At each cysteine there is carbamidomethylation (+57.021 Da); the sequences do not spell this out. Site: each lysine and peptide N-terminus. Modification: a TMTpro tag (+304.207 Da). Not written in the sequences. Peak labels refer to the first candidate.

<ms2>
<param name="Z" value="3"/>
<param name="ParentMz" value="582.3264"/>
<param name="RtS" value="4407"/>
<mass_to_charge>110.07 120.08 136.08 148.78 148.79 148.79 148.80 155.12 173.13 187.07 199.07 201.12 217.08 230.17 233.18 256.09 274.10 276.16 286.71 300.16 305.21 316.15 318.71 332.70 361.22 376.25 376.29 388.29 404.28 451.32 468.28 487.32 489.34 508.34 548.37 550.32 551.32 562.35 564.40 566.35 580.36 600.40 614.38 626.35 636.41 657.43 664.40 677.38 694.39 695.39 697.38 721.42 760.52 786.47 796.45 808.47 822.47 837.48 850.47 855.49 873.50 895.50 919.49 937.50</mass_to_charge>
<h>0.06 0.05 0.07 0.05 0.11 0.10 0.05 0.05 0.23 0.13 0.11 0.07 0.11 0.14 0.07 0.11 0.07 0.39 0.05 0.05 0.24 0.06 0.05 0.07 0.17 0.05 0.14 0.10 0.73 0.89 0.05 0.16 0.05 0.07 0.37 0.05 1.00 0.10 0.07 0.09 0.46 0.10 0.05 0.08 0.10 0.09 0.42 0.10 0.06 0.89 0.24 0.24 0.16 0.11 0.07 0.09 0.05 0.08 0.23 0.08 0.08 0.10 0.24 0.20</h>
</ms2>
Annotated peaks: 451.32 -> y1; 580.36 -> y2; 695.39 -> y3; 808.47 -> y4; 895.50 -> y5; 404.28 -> b1; 551.32 -> b2; 664.40 -> b3; 721.42 -> b4; 850.47 -> b5; 937.50 -> b6; 562.35 -> y2-18; 677.38 -> y3-18; 487.32 -> b2-64; 600.40 -> b3-64; 657.43 -> b4-64; 786.47 -> b5-64; 873.50 -> b6-64; 919.49 -> b6-18; 376.29 -> a1; 636.41 -> a3; 822.47 -> a5; 173.13 -> SI-28 internal; 187.07 -> GE internal; 199.07 -> ES-18 internal; 201.12 -> SI internal; 217.08 -> ES internal; 256.09 -> GES-18 internal; 274.10 -> GES internal; 300.16 -> IGE internal; 316.15 -> SID internal; 305.21 -> intact tag
Candidate: VM(ox)IGESIDEK, probability 0.99
PTMs: oxidation on M2
Formula: C63[13C]14H131N13[15N]4O25S
Intensity explained: 71%
Protein: Carbamoyl-phosphate synthase [ammonia], mitochondrial (Cps1, Q8C196)
Residues: 1282-1291
Protein's organism: Mus musculus
Stretches of unproven order: none

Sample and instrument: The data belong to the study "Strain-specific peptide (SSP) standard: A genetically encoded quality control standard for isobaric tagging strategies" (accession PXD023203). Biological source: Mus musculus. Recorded for this sample: material: liver; mixed channels: liver from 8 mouse strains (129S1/SvImJ, A/J, C57BL/6J, CAST/EiJ, NOD/ShiLtJ, NZO/HlLtJ, PWK/PhJ, WSB/EiJ). The peptides result from digestion with trypsin. Acquisition: HCD on Orbitrap Eclipse.